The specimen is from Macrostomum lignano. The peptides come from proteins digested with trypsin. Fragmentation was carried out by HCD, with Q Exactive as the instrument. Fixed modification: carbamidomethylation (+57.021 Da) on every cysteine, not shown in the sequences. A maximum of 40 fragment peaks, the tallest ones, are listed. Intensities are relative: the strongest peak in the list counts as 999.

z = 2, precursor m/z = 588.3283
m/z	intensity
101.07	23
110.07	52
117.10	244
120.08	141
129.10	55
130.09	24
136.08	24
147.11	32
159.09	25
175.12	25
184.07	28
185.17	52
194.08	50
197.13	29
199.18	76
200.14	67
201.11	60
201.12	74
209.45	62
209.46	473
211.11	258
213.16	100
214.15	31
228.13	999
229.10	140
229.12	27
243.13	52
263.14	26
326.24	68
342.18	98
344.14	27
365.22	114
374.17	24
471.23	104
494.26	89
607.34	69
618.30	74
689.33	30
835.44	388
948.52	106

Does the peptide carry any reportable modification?
No modifications to list.

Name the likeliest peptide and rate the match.
#1 VQIPMLEFAK: firm

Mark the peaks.
147.11 [y1]; 365.22 [y3]; 494.26 [y4]; 607.34 [y5]; 835.44 [y7]; 948.52 [y8]; 228.13 [b2]; 129.10 [y1-H2O]; 130.09 [y1-NH3]; 201.12 [y2-NH3]; 211.11 [b2-NH3]; 200.14 [a2]; 201.11 [internal PM-CO]; 229.10 [internal PM]; 243.13 [internal LE]; 342.18 [internal IPM]; 374.17 [internal MLE]; 471.23 [internal PMLE]; 618.30 [internal PMLEF]; 689.33 [internal PMLEFA]; 101.07 [immonium Q]; 120.08 [immonium F]